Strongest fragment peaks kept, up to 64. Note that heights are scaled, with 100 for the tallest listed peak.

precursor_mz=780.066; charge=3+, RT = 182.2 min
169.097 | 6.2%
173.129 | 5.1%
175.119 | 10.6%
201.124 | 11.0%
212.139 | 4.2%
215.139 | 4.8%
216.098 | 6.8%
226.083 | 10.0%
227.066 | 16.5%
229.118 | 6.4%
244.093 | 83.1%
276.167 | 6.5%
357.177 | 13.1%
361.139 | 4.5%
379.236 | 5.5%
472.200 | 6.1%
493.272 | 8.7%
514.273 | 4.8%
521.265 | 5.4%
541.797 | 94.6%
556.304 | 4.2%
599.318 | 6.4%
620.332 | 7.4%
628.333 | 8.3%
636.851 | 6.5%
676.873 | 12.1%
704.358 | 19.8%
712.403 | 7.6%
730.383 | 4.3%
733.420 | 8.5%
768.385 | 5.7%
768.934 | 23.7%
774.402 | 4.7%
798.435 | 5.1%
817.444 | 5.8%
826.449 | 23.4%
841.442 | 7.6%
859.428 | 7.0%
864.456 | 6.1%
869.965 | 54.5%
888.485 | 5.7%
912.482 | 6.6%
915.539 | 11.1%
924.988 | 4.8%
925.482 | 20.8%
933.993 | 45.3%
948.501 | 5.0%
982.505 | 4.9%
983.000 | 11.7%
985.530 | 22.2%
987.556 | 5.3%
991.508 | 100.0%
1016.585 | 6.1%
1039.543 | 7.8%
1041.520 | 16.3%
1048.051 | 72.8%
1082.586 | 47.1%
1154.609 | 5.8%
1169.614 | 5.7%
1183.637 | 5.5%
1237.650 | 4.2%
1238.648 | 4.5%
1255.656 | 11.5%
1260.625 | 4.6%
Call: DQLDQSDALLQALEQRPQNR
Estimated confidence: very high
Calculated mass: 2337.1673 Da; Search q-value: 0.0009
Assignments:
169.097 | 6.2% = ?
173.129 | 5.1% = ?
175.119 | 10.6% = y1
201.124 | 11.0% = internal-LD-CO
212.139 | 4.2% = ?
215.139 | 4.8% = ?
216.098 | 6.8% = a2
226.083 | 10.0% = b2-H2O
227.066 | 16.5% = b2-NH3
229.118 | 6.4% = internal-LD
244.093 | 83.1% = b2
276.167 | 6.5% = ?
357.177 | 13.1% = b3
361.139 | 4.5% = ?
379.236 | 5.5% = ?
472.200 | 6.1% = b4
493.272 | 8.7% = ?
514.273 | 4.8% = y4
521.265 | 5.4% = ?
541.797 | 94.6% = ?
556.304 | 4.2% = y9 2+
599.318 | 6.4% = ?
620.332 | 7.4% = y10 2+
628.333 | 8.3% = ?
636.851 | 6.5% = ?
676.873 | 12.1% = y11 2+
704.358 | 19.8% = ?
712.403 | 7.6% = ?
730.383 | 4.3% = ?
733.420 | 8.5% = y12 2+
768.385 | 5.7% = ?
768.934 | 23.7% = y13 2+
774.402 | 4.7% = ?
798.435 | 5.1% = y6
817.444 | 5.8% = y14-H2O 2+
826.449 | 23.4% = y14 2+
841.442 | 7.6% = ?
859.428 | 7.0% = ?
864.456 | 6.1% = ?
869.965 | 54.5% = y15 2+
888.485 | 5.7% = ?
912.482 | 6.6% = ?
915.539 | 11.1% = ?
924.988 | 4.8% = y16-H2O 2+
925.482 | 20.8% = y16-NH3 2+
933.993 | 45.3% = y16 2+
948.501 | 5.0% = ?
982.505 | 4.9% = y17-H2O 2+
983.000 | 11.7% = y17-NH3 2+
985.530 | 22.2% = ?
987.556 | 5.3% = ?
991.508 | 100.0% = y17 2+
1016.585 | 6.1% = ?
1039.543 | 7.8% = y18-NH3 2+
1041.520 | 16.3% = ?
1048.051 | 72.8% = y18 2+
1082.586 | 47.1% = ?
1154.609 | 5.8% = ?
1169.614 | 5.7% = ?
1183.637 | 5.5% = ?
1237.650 | 4.2% = ?
1238.648 | 4.5% = ?
1255.656 | 11.5% = ?
1260.625 | 4.6% = ?

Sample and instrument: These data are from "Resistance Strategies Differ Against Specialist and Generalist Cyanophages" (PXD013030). Conditions of this sample: organism: Synechococcus; treatment: cyanophage infection. Proteins were subjected to digestion with trypsin. Instrument: Q Exactive, HCD.